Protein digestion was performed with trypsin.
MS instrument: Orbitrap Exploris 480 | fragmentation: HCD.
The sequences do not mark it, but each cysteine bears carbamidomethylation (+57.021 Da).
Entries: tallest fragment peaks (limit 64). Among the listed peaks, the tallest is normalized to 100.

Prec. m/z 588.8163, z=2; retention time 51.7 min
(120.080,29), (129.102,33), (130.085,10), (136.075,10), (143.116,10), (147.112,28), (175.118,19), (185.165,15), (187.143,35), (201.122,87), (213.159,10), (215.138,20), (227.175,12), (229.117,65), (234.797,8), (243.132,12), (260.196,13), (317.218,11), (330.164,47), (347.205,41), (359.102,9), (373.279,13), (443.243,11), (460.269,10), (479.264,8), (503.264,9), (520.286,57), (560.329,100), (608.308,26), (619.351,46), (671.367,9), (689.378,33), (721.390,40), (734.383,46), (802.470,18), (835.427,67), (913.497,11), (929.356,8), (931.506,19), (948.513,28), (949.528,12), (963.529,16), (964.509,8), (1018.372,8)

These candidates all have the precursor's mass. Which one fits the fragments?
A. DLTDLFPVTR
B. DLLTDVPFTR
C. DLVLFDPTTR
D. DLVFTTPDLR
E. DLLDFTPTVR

B fits best.

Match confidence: 0.99
Assigned peaks: a2 201.122, y7 835.427, b2 229.117, y4 520.286, internal LTD 330.164, y6 734.383, y5 619.351, internal LT-CO 187.143, imm F 120.080, y8 948.513, internal LT 215.138, y1 175.118, internal LL 227.175, b4 443.243, y4-NH3 503.264